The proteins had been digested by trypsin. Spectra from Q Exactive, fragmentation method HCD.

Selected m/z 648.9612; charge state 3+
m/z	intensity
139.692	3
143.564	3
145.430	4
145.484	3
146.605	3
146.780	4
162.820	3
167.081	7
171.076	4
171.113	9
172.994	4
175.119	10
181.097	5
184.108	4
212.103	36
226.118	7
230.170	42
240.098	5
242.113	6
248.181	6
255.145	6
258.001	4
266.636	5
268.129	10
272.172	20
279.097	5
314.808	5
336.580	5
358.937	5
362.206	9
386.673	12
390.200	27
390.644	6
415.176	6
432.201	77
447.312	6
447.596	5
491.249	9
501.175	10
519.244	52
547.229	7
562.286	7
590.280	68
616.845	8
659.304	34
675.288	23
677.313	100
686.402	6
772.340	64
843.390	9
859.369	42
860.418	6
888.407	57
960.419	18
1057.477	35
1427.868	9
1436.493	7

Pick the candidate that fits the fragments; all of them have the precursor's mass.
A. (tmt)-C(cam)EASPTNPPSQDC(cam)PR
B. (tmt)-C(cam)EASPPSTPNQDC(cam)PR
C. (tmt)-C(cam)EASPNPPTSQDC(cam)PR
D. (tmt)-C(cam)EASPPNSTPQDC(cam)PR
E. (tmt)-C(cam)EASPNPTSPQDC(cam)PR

(tmt)-C(cam)EASPNPTSPQDC(cam)PR (E).

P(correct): 0.99
Matched peaks: 175.119 y(1), 184.108 int PN-CO, 212.103 int PN, 226.118 int PQ, 230.170 tag ion, 255.145 y(2)-NH3, 272.172 y(2), 362.206 a(1), 386.673 y(6) 2+, 390.200 b(1), 415.176 y(3)-NH3, 432.201 y(3), 491.249 a(2), 501.175 int PQDC(cam), 519.244 b(2), 547.229 y(4), 562.286 a(3), 590.280 b(3), 659.304 b(4)-H2O, 675.288 y(5), 677.313 b(4), 772.340 y(6), 859.369 y(7), 860.418 a(6), 888.407 b(6), 960.419 y(8), 1057.477 y(9)